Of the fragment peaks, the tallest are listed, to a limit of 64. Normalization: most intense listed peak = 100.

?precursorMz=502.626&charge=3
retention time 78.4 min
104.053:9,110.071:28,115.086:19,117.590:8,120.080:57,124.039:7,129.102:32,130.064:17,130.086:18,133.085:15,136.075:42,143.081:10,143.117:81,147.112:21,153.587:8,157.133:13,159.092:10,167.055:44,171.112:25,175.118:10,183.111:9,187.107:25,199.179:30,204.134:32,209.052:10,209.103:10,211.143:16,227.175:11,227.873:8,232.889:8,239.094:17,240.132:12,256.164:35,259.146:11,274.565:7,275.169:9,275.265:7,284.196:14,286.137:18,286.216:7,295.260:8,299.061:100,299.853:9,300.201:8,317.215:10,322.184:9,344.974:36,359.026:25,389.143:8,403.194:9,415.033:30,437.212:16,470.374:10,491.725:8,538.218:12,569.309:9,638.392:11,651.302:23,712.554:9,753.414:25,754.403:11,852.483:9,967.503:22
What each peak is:
m/z 147.112: y1
m/z 204.134: y2
m/z 317.215: y3
m/z 638.392: y6
m/z 753.414: y7
m/z 852.483: y8
m/z 967.503: y9
m/z 569.309: y11 2+
m/z 143.081: b2
m/z 256.164: b3
m/z 129.102: y1-H2O
m/z 130.086: y1-NH3
m/z 187.107: y2-NH3
m/z 115.086: a2
m/z 284.196: ILG internal
m/z 286.137: GID internal
m/z 322.184: AHL internal
m/z 437.212: DAHL internal
m/z 110.071: immonium H
Candidate: AAILGIDVDAHLIGK, very strong
Modifications: none
Formula: C68H116N18O20
Matched intensity: 31%
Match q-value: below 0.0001
Order taken from the database: G5-I6, A10-L12

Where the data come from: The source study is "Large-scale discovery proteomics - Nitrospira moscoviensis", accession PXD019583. Organism: Nitrospira moscoviensis. Sample details: run type: fraction series; strain: M-1; genome: NZ_CP011801.1; material: cells; medium: NOB mineral salts medium with nitrite; setting: membrane bioreactor, steady state; extract: soluble protein fraction, high pH reversed-phase fractionated; fraction: high pH fraction 6. The proteins had been digested by trypsin. Instrument = Q Exactive.